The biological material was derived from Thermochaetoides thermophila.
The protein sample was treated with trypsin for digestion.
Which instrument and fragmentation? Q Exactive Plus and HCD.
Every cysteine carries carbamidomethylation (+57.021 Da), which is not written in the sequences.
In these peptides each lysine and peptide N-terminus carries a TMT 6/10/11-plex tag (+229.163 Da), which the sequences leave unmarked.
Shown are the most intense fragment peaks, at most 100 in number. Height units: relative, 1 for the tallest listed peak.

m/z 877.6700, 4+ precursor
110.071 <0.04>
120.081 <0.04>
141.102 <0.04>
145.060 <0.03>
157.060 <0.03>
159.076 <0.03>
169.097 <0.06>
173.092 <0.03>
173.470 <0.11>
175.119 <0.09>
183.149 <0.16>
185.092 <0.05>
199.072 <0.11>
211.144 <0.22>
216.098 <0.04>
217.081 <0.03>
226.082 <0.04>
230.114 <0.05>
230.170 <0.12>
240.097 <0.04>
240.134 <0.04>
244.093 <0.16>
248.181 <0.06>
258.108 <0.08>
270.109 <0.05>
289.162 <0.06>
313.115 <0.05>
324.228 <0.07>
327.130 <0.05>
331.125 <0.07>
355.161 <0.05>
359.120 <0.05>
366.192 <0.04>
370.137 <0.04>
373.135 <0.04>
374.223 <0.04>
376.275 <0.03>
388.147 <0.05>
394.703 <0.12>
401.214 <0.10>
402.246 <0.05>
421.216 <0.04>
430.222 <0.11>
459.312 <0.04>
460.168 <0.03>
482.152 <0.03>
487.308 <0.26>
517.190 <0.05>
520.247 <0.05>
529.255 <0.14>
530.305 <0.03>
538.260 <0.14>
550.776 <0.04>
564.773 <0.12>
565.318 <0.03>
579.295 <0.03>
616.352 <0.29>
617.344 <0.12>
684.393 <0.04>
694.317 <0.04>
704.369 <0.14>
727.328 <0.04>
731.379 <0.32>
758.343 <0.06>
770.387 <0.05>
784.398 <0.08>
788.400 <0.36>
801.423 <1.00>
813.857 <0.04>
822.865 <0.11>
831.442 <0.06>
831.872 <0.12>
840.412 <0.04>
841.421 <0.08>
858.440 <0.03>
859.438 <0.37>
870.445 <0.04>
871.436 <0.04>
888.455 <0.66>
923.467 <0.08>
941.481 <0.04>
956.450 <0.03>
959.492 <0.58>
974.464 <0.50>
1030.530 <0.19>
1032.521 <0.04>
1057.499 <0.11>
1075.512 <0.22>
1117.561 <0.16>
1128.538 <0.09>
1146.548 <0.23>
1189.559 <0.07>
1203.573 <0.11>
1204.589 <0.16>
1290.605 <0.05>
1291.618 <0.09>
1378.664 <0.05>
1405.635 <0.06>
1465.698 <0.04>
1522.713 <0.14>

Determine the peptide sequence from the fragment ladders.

The precursor m/z of 877.6700 at charge 4+ translates to a neutral mass of 3506.651 Da.

Start at 19.018 (water plus a proton) and follow the y series from the C-terminus:
y1 175.119: +156.101 = R
y2 289.162: +114.043 = N
y3 402.246: +113.084 = L/I
y4 530.305: +128.059 = Q
y6 704.369: +174.064 = a gap consistent with S + S
y7 801.423: +97.054 = P
y8 888.455: +87.032 = S
y9 959.492: +71.037 = A
y10 1030.530: +71.038 = A
y11 1117.561: +87.031 = S
y12 1204.589: +87.028 = S
y13 1291.618: +87.029 = S
y14 1378.664: +87.046 = S
y15 1465.698: +87.034 = S
y16 1522.713: +57.015 = G
From the final y ion to the full peptide (MH+): 1984.95 = an unassigned stretch

b series from the N-terminal end, starting value H+ (1.007):
b2 374.223: +373.216 = maybe G + S, after taking off the terminal +229.16; order not shown
b3 487.308: +113.085 = L/I
b4 616.352: +129.044 = E
b5 731.379: +115.027 = D
b6 788.400: +57.021 = G
b7 859.438: +71.038 = A
b8 974.464: +115.026 = D
b9 1075.512: +101.048 = T
b10 1146.548: +71.036 = A
b11 1203.573: +57.025 = G
b12 1290.605: +87.032 = S
b13 1405.635: +115.030 = D

The complement of y 1522.713 lies 580.32 from b 1405.635: an unassigned stretch

Result: {373.216}LEDGADTAGSD{580.32}GSSSSSAASP{174.064}QLNR, incomplete where a mass is shown. Any L could be I.

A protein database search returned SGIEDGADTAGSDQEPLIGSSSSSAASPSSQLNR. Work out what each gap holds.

Gap 373.216 -> (tmt)-SG (373.216)
Gap 580.32 -> QEPLI (580.322)
Gap 174.064 -> SS (174.064)
Total: 3506.645 Da calculated, 3506.651 Da from the precursor.

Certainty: 99%
Labelled peaks: 801.42 is y7, 888.46 is y8, 959.49 is y9, 974.46 is b8, 859.44 is b7, 788.40 is b6, 731.38 is b5, 616.35 is b4, 487.31 is b3, 1146.55 is b10, 211.14 is PL internal, 1075.51 is b9, 1030.53 is y10, 1117.56 is y11, 183.15 is PL-CO internal, 244.09 is DQ internal, 1204.59 is y12, 1522.71 is y16, 704.37 is y6, 230.17 is intact tag, 1057.50 is b9-H2O, 1203.57 is b11, 199.07 is DT-H2O internal, 401.21 is y7^2+, 1291.62 is y13, 175.12 is y1, 1128.54 is b10-H2O, 258.11 is QE internal, 923.47 is y19^2+, 784.40 is y7-NH3, 841.42 is b7-H2O, 331.13 is SDQ internal, 324.23 is PLI internal, 831.44 is a7, 1405.64 is b13, 289.16 is y2, 402.25 is y3, 359.12 is DGAD internal, 1378.66 is y14, 355.16 is QEP internal, 1290.61 is b12, 185.09 is SP internal, 230.11 is TAG internal, 313.12 is SDQ-H2O internal, 770.39 is b6-H2O, 388.15 is GSDQ internal, 550.78 is y11-NH3^2+, 1465.70 is y15, 373.14 is DQE internal, 216.10 is SQ internal, 941.48 is y9-H2O, 374.22 is b2, 871.44 is y8-NH3, 459.31 is a3, 240.10 is QE-H2O internal, 870.45 is y8-H2O, 530.31 is y4, 145.06 is GS internal, 159.08 is SA internal, 173.09 is TA internal, 217.08 is DT internal, 956.45 is b8-H2O, 460.17 is SDQE internal